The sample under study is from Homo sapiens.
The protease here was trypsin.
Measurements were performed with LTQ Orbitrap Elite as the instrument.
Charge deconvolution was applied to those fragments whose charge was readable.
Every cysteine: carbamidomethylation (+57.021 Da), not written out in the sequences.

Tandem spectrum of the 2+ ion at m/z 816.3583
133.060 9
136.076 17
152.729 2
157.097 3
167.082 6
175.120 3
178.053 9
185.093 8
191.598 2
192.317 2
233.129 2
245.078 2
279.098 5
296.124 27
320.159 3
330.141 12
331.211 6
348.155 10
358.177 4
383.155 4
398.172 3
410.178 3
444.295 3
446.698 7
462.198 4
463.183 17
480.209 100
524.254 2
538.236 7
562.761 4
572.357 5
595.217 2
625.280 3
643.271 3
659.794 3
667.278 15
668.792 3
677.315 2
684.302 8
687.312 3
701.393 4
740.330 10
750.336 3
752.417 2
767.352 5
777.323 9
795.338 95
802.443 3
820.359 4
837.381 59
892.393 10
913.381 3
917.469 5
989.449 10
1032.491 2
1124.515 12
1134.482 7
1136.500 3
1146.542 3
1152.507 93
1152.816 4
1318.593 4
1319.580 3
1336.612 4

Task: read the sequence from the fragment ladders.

The precursor at m/z 816.3583, charge 2+, has a neutral mass of 1630.702 Da.

The y ladder begins at 19.018 (water plus a proton) and is read from the C-terminus:
y1 133.060: +114.042 = N
y2 296.124: +163.064 = Y
y3 383.155: +87.031 = S
y4 480.209: +97.054 = P
y5 643.271: +163.062 = Y
y6 740.330: +97.059 = P
y7 837.381: +97.051 = P
End of the y ladder to MH+: 794.33 = residues not identified by this step

From a start of one proton (1.007), the b ions read from the N-terminal end:
b ion 410.178: +409.171 = residues not identified by this step
b ion 538.236: +128.058 = Q
b ion 667.278: +129.042 = E
b ion 795.338: +128.060 = Q
b ion 892.393: +97.055 = P
b ion 989.449: +97.056 = P
b ion 1152.507: +163.058 = Y

From these steps alone: <409.171>QEQPPYPSYN.

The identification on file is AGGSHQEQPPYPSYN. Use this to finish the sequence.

- AGGSH: calculated 409.171, observed 409.171
Calculated mass 1630.701 Da; observed 1630.702 Da.

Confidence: confident
Marked peaks:
m/z 133.060: y1
m/z 136.076: imm. Y
m/z 157.097: PS-CO internal
m/z 167.082: PS-H2O internal
m/z 185.093: PS internal
m/z 279.098: y2-NH3
m/z 296.124: y2
m/z 348.155: YPS internal
m/z 358.177: PPY internal
m/z 383.155: y3
m/z 398.172: b8++
m/z 410.178: b5
m/z 446.698: b9++
m/z 462.198: y4-H2O
m/z 463.183: y4-NH3
m/z 480.209: y4
m/z 538.236: b6
m/z 625.280: b12++
m/z 643.271: y5
m/z 659.794: b13-H2O++
m/z 667.278: b7
m/z 668.792: b13++
m/z 740.330: y6
m/z 750.336: b14++
m/z 777.323: b8-H2O
m/z 795.338: b8
m/z 820.359: y7-NH3
m/z 837.381: y7
m/z 892.393: b9
m/z 989.449: b10
m/z 1124.515: a11
m/z 1152.507: b11
m/z 1318.593: b13-H2O
m/z 1319.580: b13-NH3